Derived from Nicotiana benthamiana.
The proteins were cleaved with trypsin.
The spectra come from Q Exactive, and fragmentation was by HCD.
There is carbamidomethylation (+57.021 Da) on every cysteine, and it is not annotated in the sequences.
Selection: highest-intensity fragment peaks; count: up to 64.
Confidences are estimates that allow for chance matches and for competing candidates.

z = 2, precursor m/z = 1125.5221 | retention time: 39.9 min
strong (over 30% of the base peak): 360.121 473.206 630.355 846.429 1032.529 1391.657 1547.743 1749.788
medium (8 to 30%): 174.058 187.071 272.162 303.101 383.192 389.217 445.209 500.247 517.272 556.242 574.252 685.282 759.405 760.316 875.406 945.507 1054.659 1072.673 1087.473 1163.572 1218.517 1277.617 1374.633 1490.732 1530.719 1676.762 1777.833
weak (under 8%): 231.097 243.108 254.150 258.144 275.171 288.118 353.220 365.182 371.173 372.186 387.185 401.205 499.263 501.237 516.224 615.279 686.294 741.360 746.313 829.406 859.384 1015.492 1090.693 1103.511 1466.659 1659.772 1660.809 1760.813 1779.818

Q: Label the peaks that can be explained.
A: y2 275.171, y3 389.217, y4 517.272, y5 630.355, y6 759.405, y7 846.429, y8 945.507, y9 1032.529, y10 1163.572, y11 1277.617, y12 1391.657, y13 1490.732, y14 1547.743, y16 1777.833, b1 174.058, b2 303.101, b3 360.121, b4 473.206, b5 574.252, b7 760.316, b8 859.384, b10 1087.473, b11 1218.517, y2-NH3 258.144, y3-NH3 372.186, y4-H2O 499.263, y4-NH3 500.247, y7-NH3 829.406, y12-NH3 1374.633, y14-NH3 1530.719, y15-NH3 1659.772, y16-NH3 1760.813, b5-H2O 556.242, b6-H2O 685.282, a4 445.209, internal EG 187.071, internal TE 231.097, internal QN 243.108, internal GIT-H2O 254.150, internal GIT 272.162, internal TEG 288.118, internal TEGV 387.185, internal EGIT 401.205

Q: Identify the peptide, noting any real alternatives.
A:
1) (ac)-MEGITEGVNNMSVSEIQNQK 0.99